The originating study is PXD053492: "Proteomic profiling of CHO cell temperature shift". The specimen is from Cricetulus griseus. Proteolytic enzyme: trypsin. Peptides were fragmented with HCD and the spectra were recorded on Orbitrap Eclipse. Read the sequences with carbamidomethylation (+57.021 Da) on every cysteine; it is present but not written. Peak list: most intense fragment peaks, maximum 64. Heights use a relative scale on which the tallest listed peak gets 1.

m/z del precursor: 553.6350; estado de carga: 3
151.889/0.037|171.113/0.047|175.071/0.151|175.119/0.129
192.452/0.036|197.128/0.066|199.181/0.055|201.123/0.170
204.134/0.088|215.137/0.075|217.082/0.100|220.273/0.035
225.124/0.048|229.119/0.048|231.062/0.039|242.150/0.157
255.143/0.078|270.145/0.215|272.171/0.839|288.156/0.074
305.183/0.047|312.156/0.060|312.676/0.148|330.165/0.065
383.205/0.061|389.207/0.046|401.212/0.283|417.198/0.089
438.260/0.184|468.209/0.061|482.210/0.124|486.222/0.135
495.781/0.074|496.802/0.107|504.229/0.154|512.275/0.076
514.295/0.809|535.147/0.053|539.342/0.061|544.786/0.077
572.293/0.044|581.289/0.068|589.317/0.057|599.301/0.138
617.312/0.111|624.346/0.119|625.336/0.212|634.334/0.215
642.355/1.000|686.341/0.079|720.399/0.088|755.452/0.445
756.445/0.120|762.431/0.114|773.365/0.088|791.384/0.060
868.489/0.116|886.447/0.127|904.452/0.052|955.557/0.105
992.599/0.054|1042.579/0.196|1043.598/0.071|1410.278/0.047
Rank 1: SSLTDISSLLQIEPR (prob. 99%)
Modified residues: none
Formula: C71H123N19O26
Calculated mass: 1657.8887 Da
Precursor error: -3.3 ppm
Matched intensity: 76%
Bonds covered: 13 of 14
Peak assignments:
175.071  b2
175.119  y1
197.128  int LT-H2O
201.123  int SL
215.137  int LT
217.082  int TD
229.119  int DI
242.150  int LQ
255.143  y2-NH3
270.145  b3-H2O
272.171  y2
288.156  b3
312.156  int LTD-H2O
312.676  y5-H2O²⁺
330.165  int LTD
383.205  y3-H2O
389.207  b4
401.212  y3
417.198  int SLTD
486.222  b5-H2O
504.229  b5
514.295  y4
589.317  a6
599.301  b6-H2O
617.312  b6
624.346  y5-H2O
625.336  y5-NH3
642.355  y5
686.341  b7-H2O
755.452  y6
773.365  b8-H2O
791.384  b8
886.447  b9-H2O
904.452  b9
955.557  y8
1042.579  y9